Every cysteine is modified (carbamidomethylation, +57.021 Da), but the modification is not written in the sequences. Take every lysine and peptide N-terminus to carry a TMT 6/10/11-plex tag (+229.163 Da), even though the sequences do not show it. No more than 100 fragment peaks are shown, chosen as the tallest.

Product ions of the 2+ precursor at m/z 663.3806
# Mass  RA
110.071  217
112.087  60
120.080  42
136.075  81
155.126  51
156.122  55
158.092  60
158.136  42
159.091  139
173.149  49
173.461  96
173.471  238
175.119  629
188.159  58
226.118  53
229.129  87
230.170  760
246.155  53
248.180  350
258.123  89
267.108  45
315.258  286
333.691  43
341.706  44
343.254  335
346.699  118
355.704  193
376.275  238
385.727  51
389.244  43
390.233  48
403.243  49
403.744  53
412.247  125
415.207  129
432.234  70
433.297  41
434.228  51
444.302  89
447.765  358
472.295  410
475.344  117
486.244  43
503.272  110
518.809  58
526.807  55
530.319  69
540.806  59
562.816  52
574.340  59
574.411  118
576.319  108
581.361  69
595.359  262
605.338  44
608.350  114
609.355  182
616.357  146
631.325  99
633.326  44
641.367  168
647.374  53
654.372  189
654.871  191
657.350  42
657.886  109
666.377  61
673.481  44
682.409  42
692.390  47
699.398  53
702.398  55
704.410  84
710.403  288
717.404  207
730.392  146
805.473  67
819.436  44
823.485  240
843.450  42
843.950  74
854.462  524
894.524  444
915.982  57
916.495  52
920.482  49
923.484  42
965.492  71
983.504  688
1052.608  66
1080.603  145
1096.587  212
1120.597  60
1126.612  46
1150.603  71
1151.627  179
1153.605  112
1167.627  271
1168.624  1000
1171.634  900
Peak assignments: 175.119 is y1 +R | 246.155 is y2 +A | 432.234 is y3 +W | 503.272 is y4 +A | 616.357 is y5 +I | 717.404 is y6 +T | 854.462 is y7 +H | 983.504 is y8 +E | 343.254 is b1 +I | 472.295 is b2 +E | 609.355 is b3 +H | 710.403 is b4 +T | 355.704 is b4++ | 823.485 is b5 +I | 412.247 is b5++ | 894.524 is b6 +A | 447.765 is b6++ | 1080.603 is b7 +W | 540.806 is b7++ | 576.319 is b8++ +A | 158.092 is y1-NH3 | 229.129 is y2-NH3 | 415.207 is y3-NH3 | 486.244 is y4-NH3 | 699.398 is y6-H2O | 965.492 is y8-H2O | 692.390 is b4-H2O | 346.699 is b4-H2O++ | 805.473 is b5-H2O | 403.243 is b5-H2O++ | 315.258 is a1 | 444.302 is a2 | 581.361 is a3 | 682.409 is a4 | 1052.608 is a7 | 654.372 is precursor-H2O++ | 654.871 is precursor-NH3++ | 258.123 is internal-AW | 267.108 is internal-EH | 110.071 is Imm-H | 112.087 is Imm-R-NH3 | 159.091 is Imm-W | 230.170 is intact tag
Top hit: IEHTIAWAR
Chance of being right: 99%
Modifications: only the fixed ones
Formula: C58[13C]4H97N16[15N]O15
Calculated mass: 1324.7455 Da
Precursor mass error: +0.9 ppm
Explained intensity: 55%
Cleavages seen: 8 of 8
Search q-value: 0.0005
Precursor neutral mass: 1324.747 Da
Order not fixed by the main ion series: none

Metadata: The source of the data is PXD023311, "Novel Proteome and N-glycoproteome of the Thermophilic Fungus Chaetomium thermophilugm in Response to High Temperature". The sample material stems from Thermochaetoides thermophila. The sample: strain: CGMCC 3.17990; material: mycelium; medium: CCM medium; time: 3 days growth; temperature: 30, 50 and 55 °C mixed in one TMT set; fraction: 16. Peptides were generated by digestion with trypsin. Spectra were recorded on Q Exactive Plus using HCD fragmentation.